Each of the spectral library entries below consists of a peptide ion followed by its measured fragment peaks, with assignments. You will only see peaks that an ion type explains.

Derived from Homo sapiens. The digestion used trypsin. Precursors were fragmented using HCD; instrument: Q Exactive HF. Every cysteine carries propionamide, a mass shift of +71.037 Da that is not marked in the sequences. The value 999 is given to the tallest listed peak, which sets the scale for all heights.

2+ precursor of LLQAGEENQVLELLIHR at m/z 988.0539
> 175.1190 999 (y1)
> 199.1803 278 (a2)
> 227.1759 191 (b2)
> 312.1785 458 (y2)
> 355.2350 306 (b3)
> 425.2623 379 (y3)
> 538.3455 282 (y4)
> 651.4326 302 (y5)
> 780.4777 331 (y6)
> 865.9637 180 (y15-H2O++)
> 866.4588 301 (y15-NH3++)
> 893.5584 591 (y7)
> 992.6321 385 (y8)
> 1234.7295 409 (y10)
> 1363.7721 349 (y11)
> 1492.8102 168 (y12)
> 1549.8378 617 (y13)
> 1620.8752 575 (y14)
How sure: 99%

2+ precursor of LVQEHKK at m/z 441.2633
> 72.0815 181 (imm V)
> 84.0449 85 (imm E-H2O)
> 84.0813 258 (imm K-NH3)
> 86.0970 447 (imm L/I)
> 101.0712 46 (imm Q)
> 110.0716 999 (imm H)
> 129.1025 436 (y1-H2O)
> 130.0861 64 (y1-NH3)
> 147.1128 95 (y1)
> 185.1649 598 (a2)
> 213.1600 119 (b2)
> 266.1618 178 (internal HK)
> 275.2079 47 (y2)
> 326.6749 82 (y5-NH3++)
> 335.1873 60 (y5++)
> 384.7232 121 (y6++)
> 412.2678 84 (y3)
> 541.3081 67 (y4)
> 651.3575 87 (y5-H2O)
> 652.3441 161 (y5-NH3)
> 669.3698 251 (y5)
> 768.4343 73 (y6)
How sure: 99%

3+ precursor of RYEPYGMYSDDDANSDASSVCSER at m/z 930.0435
> 202.0824 89 (internal NS)
> 391.1931 232 (y3)
> 433.1191 129 (internal SDDD)
> 449.2157 571 (b3)
> 565.2404 757 (y4)
> 664.3082 275 (y5)
> 709.3304 402 (b5)
> 751.3405 649 (y6)
> 766.3543 347 (b6)
> 782.3105 75 (b13++)
> 838.3723 956 (y7)
> 869.3991 196 (a7)
> 897.3924 999 (b7)
> 909.4093 710 (y8)
> 1024.4364 666 (y9)
> 1032.4623 181 (a8)
> 1060.4570 576 (b8)
> 1093.4620 97 (y10-H2O)
> 1111.4691 676 (y10)
> 1147.4895 186 (b9)
> 1208.4880 196 (y11-NH3)
> 1225.5118 447 (y11)
> 1262.5154 179 (b10)
> 1296.5577 119 (y12)
> 1377.5411 184 (b11)
> 1492.5740 405 (b12)
> 1563.6119 329 (b13)
> 1677.6508 127 (b14)
How sure: 99%